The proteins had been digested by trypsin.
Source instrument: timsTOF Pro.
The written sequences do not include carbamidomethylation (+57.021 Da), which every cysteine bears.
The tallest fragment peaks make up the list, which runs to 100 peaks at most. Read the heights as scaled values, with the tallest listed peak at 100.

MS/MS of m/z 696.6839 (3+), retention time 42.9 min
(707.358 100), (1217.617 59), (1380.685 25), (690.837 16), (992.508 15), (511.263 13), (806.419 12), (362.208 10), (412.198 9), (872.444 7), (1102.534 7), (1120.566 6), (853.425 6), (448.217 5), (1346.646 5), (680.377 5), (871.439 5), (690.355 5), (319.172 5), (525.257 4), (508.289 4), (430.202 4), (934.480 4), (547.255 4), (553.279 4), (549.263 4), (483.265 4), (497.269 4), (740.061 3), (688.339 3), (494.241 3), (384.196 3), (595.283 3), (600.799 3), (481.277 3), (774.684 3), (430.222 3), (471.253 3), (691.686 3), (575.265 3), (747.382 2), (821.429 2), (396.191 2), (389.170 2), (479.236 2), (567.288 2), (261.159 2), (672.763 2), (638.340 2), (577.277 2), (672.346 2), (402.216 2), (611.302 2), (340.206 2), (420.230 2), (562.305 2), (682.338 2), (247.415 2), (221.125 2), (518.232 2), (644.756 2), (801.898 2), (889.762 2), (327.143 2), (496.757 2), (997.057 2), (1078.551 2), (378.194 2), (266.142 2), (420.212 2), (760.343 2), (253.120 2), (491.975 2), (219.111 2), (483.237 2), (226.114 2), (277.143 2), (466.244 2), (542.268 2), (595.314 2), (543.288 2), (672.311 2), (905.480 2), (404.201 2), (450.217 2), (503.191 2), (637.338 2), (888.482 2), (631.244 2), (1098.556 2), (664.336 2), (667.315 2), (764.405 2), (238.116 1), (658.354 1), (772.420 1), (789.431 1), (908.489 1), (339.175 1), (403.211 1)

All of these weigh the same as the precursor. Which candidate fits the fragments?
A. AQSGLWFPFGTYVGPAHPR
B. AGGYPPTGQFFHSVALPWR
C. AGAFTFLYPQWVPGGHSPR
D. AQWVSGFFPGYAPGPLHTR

Choice C, AGAFTFLYPQWVPGGHSPR. The b and y ions that match come to 0 for A, 1 for B, 14 for C and 1 for D.

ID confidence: 99%
Peaks accounted for:
219.111 → internal AF
261.159 → internal FL
277.143 → y5^2+
362.208 → internal TFL
396.191 → internal FTF
412.198 → internal PQW
430.202 → b5-H2O
448.217 → b5
479.236 → y4-NH3
496.757 → y9^2+
511.263 → internal PQWV
553.279 → y5
567.288 → a6
577.277 → b6-H2O
595.283 → b6
600.799 → y11-NH3^2+
682.338 → y12-NH3^2+
690.355 → b7-H2O
690.837 → y12^2+
707.358 → y7
747.382 → y13^2+
806.419 → y8
853.425 → b8-H2O
871.439 → b8
992.508 → y9
1078.551 → b10-H2O
1102.534 → y10-H2O
1120.566 → y10
1217.617 → y11
1380.685 → y12